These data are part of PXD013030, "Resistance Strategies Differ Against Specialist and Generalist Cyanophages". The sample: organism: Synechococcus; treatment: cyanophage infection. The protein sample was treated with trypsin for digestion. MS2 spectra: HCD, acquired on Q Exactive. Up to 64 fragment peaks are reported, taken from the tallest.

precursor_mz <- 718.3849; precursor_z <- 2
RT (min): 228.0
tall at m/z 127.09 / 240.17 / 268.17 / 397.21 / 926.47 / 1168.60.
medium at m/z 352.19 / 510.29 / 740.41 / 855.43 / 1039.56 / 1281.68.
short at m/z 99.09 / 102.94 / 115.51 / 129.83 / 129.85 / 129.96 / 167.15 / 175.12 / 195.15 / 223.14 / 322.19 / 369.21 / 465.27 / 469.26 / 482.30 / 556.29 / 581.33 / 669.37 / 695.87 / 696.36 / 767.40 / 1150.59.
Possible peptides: {"[Carbamidomethyl]-PLEIADALSFFR": "fair, 75%"}
Measured neutral mass: 1434.755 Da
Fragment ions: a1+ 127.09 | y1+ 175.12 | a2+ 240.17 | b2+ 268.17 | y2+ 322.19 | a3+ 369.21 | b3+ 397.21 | y3+ 469.26 | a4+ 482.30 | b4+ 510.29 | y4+ 556.29 | b5+ 581.33 | y5+ 669.37 | b6+ 696.36 | y6+ 740.41 | b7+ 767.40 | y7+ 855.43 | y8+ 926.47 | y9+ 1039.56 | y10-H2O+ 1150.59 | y10+ 1168.60 | y11+ 1281.68